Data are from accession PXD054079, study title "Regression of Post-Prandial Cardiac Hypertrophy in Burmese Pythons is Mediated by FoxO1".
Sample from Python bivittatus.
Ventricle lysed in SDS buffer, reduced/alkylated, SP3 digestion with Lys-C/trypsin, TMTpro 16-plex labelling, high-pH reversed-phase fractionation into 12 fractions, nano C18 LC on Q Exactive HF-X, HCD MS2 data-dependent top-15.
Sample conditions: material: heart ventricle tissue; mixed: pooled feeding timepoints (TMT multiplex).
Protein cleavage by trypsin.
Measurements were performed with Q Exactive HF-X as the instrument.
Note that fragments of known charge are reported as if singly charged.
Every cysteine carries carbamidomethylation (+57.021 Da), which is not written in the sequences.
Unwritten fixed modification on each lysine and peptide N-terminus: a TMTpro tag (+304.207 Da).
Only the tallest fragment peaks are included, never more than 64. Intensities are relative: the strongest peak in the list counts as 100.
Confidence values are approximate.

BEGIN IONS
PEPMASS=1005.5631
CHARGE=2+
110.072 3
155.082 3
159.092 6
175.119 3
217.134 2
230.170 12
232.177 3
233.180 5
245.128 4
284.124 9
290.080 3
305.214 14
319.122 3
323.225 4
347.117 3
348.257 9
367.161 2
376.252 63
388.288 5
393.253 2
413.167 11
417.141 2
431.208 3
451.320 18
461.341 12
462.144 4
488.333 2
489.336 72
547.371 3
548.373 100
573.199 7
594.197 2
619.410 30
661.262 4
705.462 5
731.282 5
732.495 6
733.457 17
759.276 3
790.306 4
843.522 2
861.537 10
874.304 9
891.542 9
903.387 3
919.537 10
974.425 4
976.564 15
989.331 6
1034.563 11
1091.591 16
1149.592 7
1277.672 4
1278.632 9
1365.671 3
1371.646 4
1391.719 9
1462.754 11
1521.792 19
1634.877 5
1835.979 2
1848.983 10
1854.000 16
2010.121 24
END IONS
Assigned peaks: y1 at 451.320; y2 at 548.373; y3 at 619.410; y4 at 732.495; y5 at 861.537; y6 at 976.564; y7 at 1091.591; y8 at 1277.672; y10 at 1521.792; y11 at 1634.877; b1 at 376.252; b2 at 489.336; b4 at 733.457; b5 at 919.537; b6 at 1034.563; b7 at 1149.592; b8 at 1278.632; b9 at 1391.719; b10 at 1462.754; y5-H2O at 843.522; a1 at 348.257; a2 at 461.341; a4 at 705.462; a5 at 891.542; p at 2010.121; int. PF-CO at 217.134; int. PF at 245.128; int. WN(+0.98)D at 417.141; int. PFW at 431.208; int. PFWN(+0.98)D at 661.262; int. PFWN(+0.98)DE at 790.306; Imm-W at 159.092; cleaved tag at 305.214
Top candidate: ALPFWN(+0.98)DEIAPK
Estimated probability: 99%
Elemental formula: C83[13C]14H146N16[15N]4O25 | Protein: Phosphoglycerate mutase (PGAM2, A0A9F2MVB1) | Taxon: Python bivittatus | Neutral mass: 2009.112 Da